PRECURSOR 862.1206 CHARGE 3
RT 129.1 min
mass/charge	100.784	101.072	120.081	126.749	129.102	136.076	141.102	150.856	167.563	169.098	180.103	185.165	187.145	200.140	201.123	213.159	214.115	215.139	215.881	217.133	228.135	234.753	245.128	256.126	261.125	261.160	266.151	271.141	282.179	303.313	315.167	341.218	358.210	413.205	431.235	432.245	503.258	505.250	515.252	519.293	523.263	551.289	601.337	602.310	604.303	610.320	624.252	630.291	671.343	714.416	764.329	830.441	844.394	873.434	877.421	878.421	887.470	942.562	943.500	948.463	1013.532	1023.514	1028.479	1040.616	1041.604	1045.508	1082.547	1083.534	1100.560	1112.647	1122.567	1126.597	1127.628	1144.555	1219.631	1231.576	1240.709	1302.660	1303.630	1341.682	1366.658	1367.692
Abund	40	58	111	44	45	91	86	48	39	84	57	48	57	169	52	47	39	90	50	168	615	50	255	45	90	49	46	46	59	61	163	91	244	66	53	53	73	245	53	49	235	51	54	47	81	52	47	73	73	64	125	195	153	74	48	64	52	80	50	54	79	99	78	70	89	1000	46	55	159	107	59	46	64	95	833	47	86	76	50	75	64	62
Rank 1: NLSPSVEPYIVQLVPAIC(cam)TNAGNK
Confidence in the match: 0.90
PTMs: carbamidomethylation on C18; Molecular formula: C114H186N30O36S; Mass error: +1.3 ppm; Explained intensity: 41%
Annotated peaks:
- 101.07: imm Q
- 129.10: y1-H2O
- 136.08: imm Y
- 200.14: a2
- 228.14: b2
- 261.16: y2
- 282.18: internal PAI
- 315.17: b3
- 341.22: internal IVQ
- 413.21: internal PSVE
- 503.26: y5
- 523.26: y10++
- 601.34: internal PYIVQ
- 604.30: y6
- 714.42: internal PYIVQL
- 764.33: y7
- 877.42: y8
- 948.46: y9
- 1028.48: y10-NH3
- 1045.51: y10
- 1082.55: b10-H2O
- 1083.53: b10-NH3
- 1100.56: b10
- 1126.60: y21-H2O++
- 1367.69: y13-H2O

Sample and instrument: The enzyme used for digestion was trypsin. Tandem mass spectra were obtained by HCD.